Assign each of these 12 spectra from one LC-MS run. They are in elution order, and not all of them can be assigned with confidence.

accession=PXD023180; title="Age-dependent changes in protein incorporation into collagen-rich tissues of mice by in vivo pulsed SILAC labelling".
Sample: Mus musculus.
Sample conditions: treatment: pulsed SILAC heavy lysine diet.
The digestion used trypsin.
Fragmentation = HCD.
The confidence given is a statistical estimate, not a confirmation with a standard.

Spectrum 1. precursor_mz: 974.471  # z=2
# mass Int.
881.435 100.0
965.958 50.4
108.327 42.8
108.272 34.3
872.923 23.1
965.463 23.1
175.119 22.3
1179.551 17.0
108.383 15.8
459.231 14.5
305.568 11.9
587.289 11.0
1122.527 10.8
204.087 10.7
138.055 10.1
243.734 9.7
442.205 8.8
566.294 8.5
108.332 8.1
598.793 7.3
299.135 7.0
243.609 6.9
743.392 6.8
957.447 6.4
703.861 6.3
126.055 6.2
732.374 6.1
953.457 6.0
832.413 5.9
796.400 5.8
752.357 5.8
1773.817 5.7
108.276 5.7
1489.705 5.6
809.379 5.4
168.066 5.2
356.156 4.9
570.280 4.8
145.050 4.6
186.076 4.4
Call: GEP[Oxidation]GGAGPIGPP[Oxidation]GERGAP[Oxidation]GNR, probability 70%
Annotation: y1 at 175.119 | P[Oxidation]GGA internal at 299.135 | AP[Oxidation]GN internal at 356.156 | y4-NH3 at 442.205 | y4 at 459.231 | y11²⁺ at 570.280 | y6 at 587.289 | y12²⁺ at 598.793 | y14²⁺ at 703.861 | y15²⁺ at 732.374 | y7 at 743.392 | b9 at 752.357 | y17²⁺ at 796.400 | b10 at 809.379 | y19-NH3²⁺ at 872.923 | y19²⁺ at 881.435 | prec-H2O²⁺ at 965.463 | prec-NH3²⁺ at 965.958 | y11-NH3 at 1122.527 | y12-NH3 at 1179.551 | b17 at 1489.705 | b20 at 1773.817

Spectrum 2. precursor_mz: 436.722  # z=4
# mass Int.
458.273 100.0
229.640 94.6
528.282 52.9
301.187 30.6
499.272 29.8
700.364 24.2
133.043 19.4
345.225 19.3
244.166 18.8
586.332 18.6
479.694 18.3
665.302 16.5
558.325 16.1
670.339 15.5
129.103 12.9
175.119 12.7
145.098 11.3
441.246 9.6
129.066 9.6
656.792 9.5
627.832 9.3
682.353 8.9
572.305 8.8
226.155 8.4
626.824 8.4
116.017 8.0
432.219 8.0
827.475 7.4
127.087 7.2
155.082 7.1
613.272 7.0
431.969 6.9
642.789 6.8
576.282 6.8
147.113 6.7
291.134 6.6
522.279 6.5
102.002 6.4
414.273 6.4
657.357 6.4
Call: C[Carbamidomethyl]SGERGDRGPIGSIGPK at M+1, probability 90%
Annotation: y1-H2O at 129.103 | a1 at 133.043 | y1 at 147.113 | y2-H2O at 226.155 | y2 at 244.166 | y3 at 301.187 | y4 at 414.273 | prec-H2O⁴⁺ at 431.969 | prec-NH3⁴⁺ at 432.219 | b9-NH3²⁺ at 479.694 | y15³⁺ at 499.272 | y16³⁺ at 528.282 | y6 at 558.325 | b12-NH3²⁺ at 613.272 | b13-NH3²⁺ at 656.792 | b13²⁺ at 665.302

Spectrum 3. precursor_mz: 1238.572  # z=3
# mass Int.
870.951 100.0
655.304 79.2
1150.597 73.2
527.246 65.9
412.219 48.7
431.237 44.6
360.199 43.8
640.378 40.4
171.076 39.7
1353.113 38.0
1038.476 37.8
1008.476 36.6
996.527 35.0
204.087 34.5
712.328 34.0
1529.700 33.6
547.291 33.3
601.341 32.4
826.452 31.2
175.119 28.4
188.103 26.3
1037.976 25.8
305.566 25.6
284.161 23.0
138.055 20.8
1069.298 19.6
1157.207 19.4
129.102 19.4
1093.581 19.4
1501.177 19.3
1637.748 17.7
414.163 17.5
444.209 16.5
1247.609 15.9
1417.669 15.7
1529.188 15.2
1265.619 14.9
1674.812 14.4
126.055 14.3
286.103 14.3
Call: AGDP[Oxidation]GLQGPAGAP[Oxidation]GEKGEP[Oxidation]GDDGP[Oxidation]SGLDGPP[Oxidation]GPQGLAGQR, probability 35%
Annotation: P[Oxidation]G internal at 171.076 | y1 at 175.119 | P[Oxidation]GL internal at 284.161 | GDP[Oxidation] internal at 286.103 | y3 at 360.199 | P[Oxidation]GLQ internal at 412.219 | b5 at 414.163 | y4 at 431.237 | EKGE internal at 444.209 | b6 at 527.246 | y11²⁺ at 547.291 | y6 at 601.341 | b7 at 655.304 | b8 at 712.328 | y8 at 826.452 | y10 at 996.527 | b12 at 1008.476 | y22-H2O²⁺ at 1037.976 | y22-NH3²⁺ at 1038.476 | y11 at 1093.581 | y12 at 1150.597 | y13-H2O at 1247.609 | y13 at 1265.619 | y18-H2O at 1674.812

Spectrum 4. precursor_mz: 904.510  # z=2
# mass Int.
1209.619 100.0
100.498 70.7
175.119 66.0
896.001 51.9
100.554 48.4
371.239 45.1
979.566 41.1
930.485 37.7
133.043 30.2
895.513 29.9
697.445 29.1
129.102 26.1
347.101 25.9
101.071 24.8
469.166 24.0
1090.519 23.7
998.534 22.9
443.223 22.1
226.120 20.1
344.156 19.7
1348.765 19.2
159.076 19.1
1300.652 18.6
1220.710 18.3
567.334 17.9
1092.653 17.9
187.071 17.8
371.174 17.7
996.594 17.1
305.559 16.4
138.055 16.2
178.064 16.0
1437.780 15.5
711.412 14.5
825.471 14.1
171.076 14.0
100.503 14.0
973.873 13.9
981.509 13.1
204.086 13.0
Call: SAQGVQQLGLELGRPVR, probability 90%
Annotation: imm. Q at 101.071 | b2 at 159.076 | y1 at 175.119 | b4 at 344.156 | y3 at 371.239 | b5 at 443.223 | y5-NH3 at 567.334 | y6 at 697.445 | y15²⁺ at 825.471 | prec-NH3²⁺ at 896.001 | y9-NH3 at 979.566 | y9 at 996.594 | y10-NH3 at 1092.653 | y11-NH3 at 1220.710 | y12-NH3 at 1348.765 | b14 at 1437.780

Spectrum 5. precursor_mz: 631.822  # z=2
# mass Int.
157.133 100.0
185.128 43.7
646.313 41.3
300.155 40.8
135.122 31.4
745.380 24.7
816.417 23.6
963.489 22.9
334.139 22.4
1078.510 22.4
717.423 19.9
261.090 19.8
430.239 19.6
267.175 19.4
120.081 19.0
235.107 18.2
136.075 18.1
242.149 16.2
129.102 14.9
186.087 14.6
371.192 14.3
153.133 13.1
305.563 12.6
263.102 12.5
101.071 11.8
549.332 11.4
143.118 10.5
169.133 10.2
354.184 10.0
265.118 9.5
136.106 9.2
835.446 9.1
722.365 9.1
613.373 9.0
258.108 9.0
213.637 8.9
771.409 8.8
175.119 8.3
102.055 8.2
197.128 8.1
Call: ALDFAVSEYNK[Label:13C(6)], probability 99%
Annotation: imm. E at 102.055 | imm. F at 120.081 | y1-H2O at 135.122 | imm. Y at 136.075 | y1-NH3 at 136.106 | y1 at 153.133 | a2 at 157.133 | b2 at 185.128 | DF-CO internal at 235.107 | DF internal at 263.102 | y2 at 267.175 | b3 at 300.155 | DFA internal at 334.139 | y3 at 430.239 | y5 at 646.313 | y6 at 745.380 | y7 at 816.417 | y8 at 963.489 | y9 at 1078.510

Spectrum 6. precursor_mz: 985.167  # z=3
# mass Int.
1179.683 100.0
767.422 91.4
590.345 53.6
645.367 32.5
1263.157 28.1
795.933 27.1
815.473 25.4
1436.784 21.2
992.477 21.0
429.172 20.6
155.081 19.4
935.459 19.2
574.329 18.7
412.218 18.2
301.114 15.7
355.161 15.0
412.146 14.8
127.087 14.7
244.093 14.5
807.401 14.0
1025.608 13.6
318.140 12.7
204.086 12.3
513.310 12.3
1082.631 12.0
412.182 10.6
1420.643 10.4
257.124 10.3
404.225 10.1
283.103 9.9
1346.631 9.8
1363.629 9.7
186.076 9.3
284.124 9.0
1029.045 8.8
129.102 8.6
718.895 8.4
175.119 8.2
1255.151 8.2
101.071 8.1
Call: GDAGQPGEKGPP[Oxidation]GAQGPP[Oxidation]GSPGPLGIAGLTGAR, probability 30%
Annotation: imm. Q at 101.071 | PG-CO internal at 127.087 | PG internal at 155.081 | y1 at 175.119 | b3 at 244.093 | AGQ internal at 257.124 | b4-H2O at 283.103 | PGE internal at 284.124 | b4 at 301.114 | PP[Oxidation]GS internal at 355.161 | y4 at 404.225 | b5-NH3 at 412.146 | b9-NH3²⁺ at 412.182 | PGEK internal at 412.218 | b5 at 429.172 | y11²⁺ at 513.310 | y6 at 574.329 | y13²⁺ at 590.345 | y7 at 645.367 | y16²⁺ at 718.895 | y17²⁺ at 767.422 | y18²⁺ at 795.933 | y9 at 815.473 | y11 at 1025.608 | y23²⁺ at 1029.045 | y12 at 1082.631 | y13 at 1179.683 | y28²⁺ at 1263.157 | b15 at 1363.629 | b16 at 1420.643 | y16 at 1436.784

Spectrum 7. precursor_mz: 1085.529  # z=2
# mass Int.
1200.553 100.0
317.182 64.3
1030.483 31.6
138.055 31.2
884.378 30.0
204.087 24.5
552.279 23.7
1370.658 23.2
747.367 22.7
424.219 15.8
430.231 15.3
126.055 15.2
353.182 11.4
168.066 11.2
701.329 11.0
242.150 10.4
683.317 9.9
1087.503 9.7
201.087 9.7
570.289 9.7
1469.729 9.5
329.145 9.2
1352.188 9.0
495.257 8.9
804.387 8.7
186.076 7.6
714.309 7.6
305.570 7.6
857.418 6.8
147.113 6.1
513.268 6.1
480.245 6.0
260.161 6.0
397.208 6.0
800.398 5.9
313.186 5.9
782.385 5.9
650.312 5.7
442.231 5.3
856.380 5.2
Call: EALGAAGMVGLP[Oxidation]GP[Oxidation]P[Oxidation]GPP[Oxidation]GYP[Oxidation]GK, probability 75%
Annotation: y1 at 147.113 | b2 at 201.087 | ALG internal at 242.150 | ALGA internal at 313.186 | y3 at 317.182 | b4-H2O at 353.182 | LP[Oxidation]GP[Oxidation] internal at 397.208 | b5-H2O at 424.219 | b5 at 442.231 | y4 at 480.245 | b6-H2O at 495.257 | b6 at 513.268 | b7-H2O at 552.279 | b7 at 570.289 | y6 at 650.312 | b8-H2O at 683.317 | b8 at 701.329 | y7 at 747.367 | b9-H2O at 782.385 | b9 at 800.398 | y8 at 804.387 | b10 at 857.418 | y10 at 1030.483 | y11 at 1087.503 | y12 at 1200.553 | y14 at 1370.658 | y15 at 1469.729

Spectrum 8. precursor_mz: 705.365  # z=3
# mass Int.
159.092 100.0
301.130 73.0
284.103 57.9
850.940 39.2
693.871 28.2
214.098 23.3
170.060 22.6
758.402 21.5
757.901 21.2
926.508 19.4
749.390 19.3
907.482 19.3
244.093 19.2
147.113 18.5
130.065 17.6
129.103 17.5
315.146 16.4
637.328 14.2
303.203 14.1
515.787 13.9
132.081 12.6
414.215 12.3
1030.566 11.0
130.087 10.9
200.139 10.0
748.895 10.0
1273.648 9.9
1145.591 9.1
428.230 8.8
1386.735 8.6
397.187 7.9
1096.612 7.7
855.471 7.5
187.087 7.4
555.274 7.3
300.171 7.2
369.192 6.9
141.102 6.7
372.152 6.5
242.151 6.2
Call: WNIWQIQDSAGREQVGVK, probability 99%
Annotation: y1-H2O at 129.103 | y1-NH3 at 130.087 | y1 at 147.113 | imm. W at 159.092 | QI internal at 242.151 | QD internal at 244.093 | b2-NH3 at 284.103 | IW internal at 300.171 | b2 at 301.130 | y3 at 303.203 | WQ internal at 315.146 | b3-NH3 at 397.187 | b3 at 414.215 | IWQ internal at 428.230 | y10²⁺ at 515.787 | y12²⁺ at 637.328 | y13²⁺ at 693.871 | y14-H2O²⁺ at 748.895 | y14-NH3²⁺ at 749.390 | y14²⁺ at 757.901 | y14²⁺ iso1 at 758.402 | y15²⁺ at 850.940 | y8-NH3 at 855.471 | y16²⁺ at 907.482 | y9-NH3 at 926.508 | y10 at 1030.566 | y11 at 1145.591 | y12 at 1273.648 | y13 at 1386.735

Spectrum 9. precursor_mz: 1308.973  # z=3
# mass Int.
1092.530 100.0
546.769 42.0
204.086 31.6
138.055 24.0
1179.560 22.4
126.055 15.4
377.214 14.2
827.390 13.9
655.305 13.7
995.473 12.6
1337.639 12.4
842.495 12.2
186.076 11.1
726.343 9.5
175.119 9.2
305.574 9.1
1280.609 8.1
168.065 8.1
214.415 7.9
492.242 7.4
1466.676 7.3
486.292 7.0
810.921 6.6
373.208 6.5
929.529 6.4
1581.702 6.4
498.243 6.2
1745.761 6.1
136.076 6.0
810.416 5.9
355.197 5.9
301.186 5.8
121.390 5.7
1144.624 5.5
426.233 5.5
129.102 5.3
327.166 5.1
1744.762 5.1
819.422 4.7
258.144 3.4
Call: ASTILKDLSSQTQYTVSVSAVYDEGTSPPATAYDTTR at M+1, probability 99%
Annotation: imm. Y at 136.076 | y1 at 175.119 | VSA internal at 258.144 | b4-H2O at 355.197 | b4 at 373.208 | y3 at 377.214 | b5 at 486.292 | y4 at 492.242 | y9²⁺ at 498.243 | y10²⁺ at 546.769 | y5 at 655.305 | y6 at 726.343 | b15-H2O²⁺ at 810.416 | b15-H2O²⁺ iso1 at 810.921 | b15²⁺ at 819.422 | y7 at 827.390 | b8 at 842.495 | b9 at 929.529 | y9 at 995.473 | y10 at 1092.530 | b11 at 1144.624 | y11 at 1179.560 | y12 at 1280.609 | y13 at 1337.639 | y14 at 1466.676 | y15 at 1581.702 | y16 at 1744.762 | y16 iso1 at 1745.761

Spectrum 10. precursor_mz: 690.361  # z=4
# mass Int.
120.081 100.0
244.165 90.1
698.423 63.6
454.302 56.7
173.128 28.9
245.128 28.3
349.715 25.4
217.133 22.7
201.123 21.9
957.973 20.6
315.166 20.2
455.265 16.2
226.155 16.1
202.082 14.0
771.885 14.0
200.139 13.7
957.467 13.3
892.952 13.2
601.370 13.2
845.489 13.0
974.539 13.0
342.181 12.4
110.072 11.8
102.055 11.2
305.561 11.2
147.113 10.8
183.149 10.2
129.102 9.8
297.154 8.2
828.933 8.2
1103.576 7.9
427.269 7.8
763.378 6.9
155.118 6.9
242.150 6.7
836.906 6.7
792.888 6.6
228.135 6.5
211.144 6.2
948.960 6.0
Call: LSNLQQLHLEHNN[Deamidated]LEEFPFPLPK, probability 40% / LSNLQQLHLEHN[Deamidated]NLEEFPFPLPK, probability 30% / LSNLQQ[Deamidated]LHLEHNNLEEFPFPLPK, probability 10% / LSNLQ[Deamidated]QLHLEHNNLEEFPFPLPK, probability 10%
Annotation, taking the likeliest candidate: imm. E at 102.055 | imm. H at 110.072 | imm. F at 120.081 | y1-H2O at 129.102 | y1 at 147.113 | a2 at 173.128 | PL-CO internal at 183.149 | NL-CO internal at 200.139 | b2 at 201.123 | SN internal at 202.082 | PL internal at 211.144 | FP-CO internal at 217.133 | y2-H2O at 226.155 | NL internal at 228.135 | LQ internal at 242.150 | y2 at 244.165 | FP internal at 245.128 | b3-H2O at 297.154 | b3 at 315.166 | PFP internal at 342.181 | y6²⁺ at 349.715 | y4 at 454.302 | PFPL internal at 455.265 | y5 at 601.370 | y6 at 698.423 | b13-NH3²⁺ at 763.378 | b13²⁺ at 771.885 | y7 at 845.489 | b15²⁺ at 892.952 | b16-NH3²⁺ at 948.960 | b16²⁺ at 957.467 | b16²⁺ iso1 at 957.973 | y8 at 974.539 | y9 at 1103.576

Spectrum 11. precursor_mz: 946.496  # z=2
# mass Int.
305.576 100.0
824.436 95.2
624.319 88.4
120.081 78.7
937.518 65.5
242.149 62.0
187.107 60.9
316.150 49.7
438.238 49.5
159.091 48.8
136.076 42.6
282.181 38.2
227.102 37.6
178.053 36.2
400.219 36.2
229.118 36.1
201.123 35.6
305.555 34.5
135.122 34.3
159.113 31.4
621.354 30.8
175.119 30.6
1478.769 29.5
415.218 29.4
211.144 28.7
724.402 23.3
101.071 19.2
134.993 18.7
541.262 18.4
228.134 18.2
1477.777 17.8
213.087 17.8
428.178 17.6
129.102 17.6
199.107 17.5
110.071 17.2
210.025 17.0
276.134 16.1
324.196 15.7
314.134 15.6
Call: VSIDPESNIISIWNNGK[Label:13C(6)], probability 90%
Annotation: y1-H2O at 135.122 | imm. W at 159.091 | a2 at 159.113 | b2 at 187.107 | b3-H2O at 282.181 | PES internal at 314.134 | SID internal at 316.150 | y3 at 324.196 | b4 at 415.218 | PESN internal at 428.178 | y4 at 438.238 | PESNI internal at 541.262 | y5 at 624.319 | y7 at 824.436 | y8 at 937.518 | y13 at 1477.777 | y13 iso1 at 1478.769

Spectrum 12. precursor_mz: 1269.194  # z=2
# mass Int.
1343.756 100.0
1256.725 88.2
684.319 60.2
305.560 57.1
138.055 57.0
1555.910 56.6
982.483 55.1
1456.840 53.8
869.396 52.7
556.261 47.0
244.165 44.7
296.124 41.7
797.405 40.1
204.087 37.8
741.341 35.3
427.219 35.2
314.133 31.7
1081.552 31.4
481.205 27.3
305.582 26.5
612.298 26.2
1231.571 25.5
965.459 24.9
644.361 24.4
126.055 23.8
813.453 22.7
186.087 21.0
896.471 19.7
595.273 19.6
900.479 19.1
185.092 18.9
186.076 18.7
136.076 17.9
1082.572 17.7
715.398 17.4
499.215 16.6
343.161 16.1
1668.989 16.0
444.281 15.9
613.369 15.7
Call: ANPSELEQIVLSPAFILAAESLPK, probability 99%
Annotation: PS internal at 185.092 | b2 at 186.087 | y2 at 244.165 | PSE-H2O internal at 296.124 | PSE internal at 314.133 | PSEL internal at 427.219 | y4 at 444.281 | b5-H2O at 481.205 | b5 at 499.215 | PSELE internal at 556.261 | b6-NH3 at 595.273 | b6 at 612.298 | PAFILA internal at 613.369 | y6 at 644.361 | PSELEQ internal at 684.319 | y7 at 715.398 | b7 at 741.341 | b8 at 869.396 | b9-NH3 at 965.459 | b9 at 982.483 | b10 at 1081.552 | y12 at 1256.725 | y13 at 1343.756 | y14 at 1456.840 | y15 at 1555.910 | y16 at 1668.989